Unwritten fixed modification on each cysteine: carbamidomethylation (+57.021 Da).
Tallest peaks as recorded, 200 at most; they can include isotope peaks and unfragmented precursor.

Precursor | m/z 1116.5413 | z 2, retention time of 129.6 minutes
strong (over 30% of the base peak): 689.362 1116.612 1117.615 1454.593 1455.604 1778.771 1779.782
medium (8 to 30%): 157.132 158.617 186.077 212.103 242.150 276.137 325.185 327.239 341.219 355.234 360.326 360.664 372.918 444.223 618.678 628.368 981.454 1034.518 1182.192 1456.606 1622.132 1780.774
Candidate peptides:
1. ALGIVPNLPCTDNVAFDMER | 0.90
Mods: only the fixed ones; Precursor error: -1.5 ppm; Bonds covered: 5 of 19; Measured neutral mass: 2231.068 Da; Order not fixed by the main ion series: A1-G3, P6-L8, P9-D12, N13-R20
Annotation: 981.45 = y8, 1454.59 = y12, 1778.77 = y15 +PNL, 242.15 = b3 +ALG, 355.23 = b4 +I, 157.13 = a2, 327.24 = a4, 325.19 = internal PNL, 1455.60 = y12+i, 1456.61 = y12+2i, 1779.78 = y15+i, 1780.77 = y15+2i

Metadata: The biological source of the sample is Homo sapiens. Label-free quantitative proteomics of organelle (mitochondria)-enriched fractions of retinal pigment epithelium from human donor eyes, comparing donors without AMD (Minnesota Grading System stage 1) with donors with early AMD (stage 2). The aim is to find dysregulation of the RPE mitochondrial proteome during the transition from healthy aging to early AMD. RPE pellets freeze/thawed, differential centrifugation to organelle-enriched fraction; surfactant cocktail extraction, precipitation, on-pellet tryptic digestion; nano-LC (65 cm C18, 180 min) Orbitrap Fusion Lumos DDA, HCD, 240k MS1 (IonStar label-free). Proteolytic enzyme: trypsin. Note that the instrument was Orbitrap Fusion Lumos.